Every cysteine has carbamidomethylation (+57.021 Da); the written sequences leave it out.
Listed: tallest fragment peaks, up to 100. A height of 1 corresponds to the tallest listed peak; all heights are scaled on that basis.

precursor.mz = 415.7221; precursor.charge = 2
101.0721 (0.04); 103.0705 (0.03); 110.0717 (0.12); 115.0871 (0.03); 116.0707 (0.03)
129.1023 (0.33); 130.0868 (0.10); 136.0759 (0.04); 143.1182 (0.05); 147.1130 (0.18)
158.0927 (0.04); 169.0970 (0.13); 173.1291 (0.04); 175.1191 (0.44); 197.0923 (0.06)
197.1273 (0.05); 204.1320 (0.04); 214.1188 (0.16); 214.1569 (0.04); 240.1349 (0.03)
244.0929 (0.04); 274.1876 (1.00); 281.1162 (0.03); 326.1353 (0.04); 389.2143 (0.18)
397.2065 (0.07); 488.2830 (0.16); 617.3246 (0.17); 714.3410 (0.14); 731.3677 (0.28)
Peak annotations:
y1	175.1191
y2	274.1876
y3	389.2143
y4	488.2830
y5	617.3246
y6	731.3677
b2	214.1188
y1-NH3	158.0927
y6-NH3	714.3410
b2-NH3	197.0923
b3-NH3	326.1353
int. NE	244.0929
Assignment: VNEVDVR (confident, 99%)
Mods: none
Calculated monoisotopic mass: 829.4294 Da
Explained intensity: 66%
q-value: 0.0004
Observed mass: 829.430 Da
Order not shown by the fragments: none

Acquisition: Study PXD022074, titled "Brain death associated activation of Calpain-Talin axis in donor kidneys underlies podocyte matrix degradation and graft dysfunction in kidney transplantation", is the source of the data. The sample was obtained from Homo sapiens. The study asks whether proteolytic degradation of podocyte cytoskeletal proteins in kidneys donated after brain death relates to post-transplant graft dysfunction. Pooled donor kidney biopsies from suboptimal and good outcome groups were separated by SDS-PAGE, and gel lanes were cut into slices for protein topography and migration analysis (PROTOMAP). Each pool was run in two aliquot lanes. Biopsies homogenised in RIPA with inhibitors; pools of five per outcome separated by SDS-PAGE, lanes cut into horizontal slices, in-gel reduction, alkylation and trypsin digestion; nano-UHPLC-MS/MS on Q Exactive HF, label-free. Experimental condition: run type: fraction series; material: kidney cortex biopsy, pooled; fraction: gel slice 07. The peptides result from digestion with trypsin. Spectra from Q Exactive HF.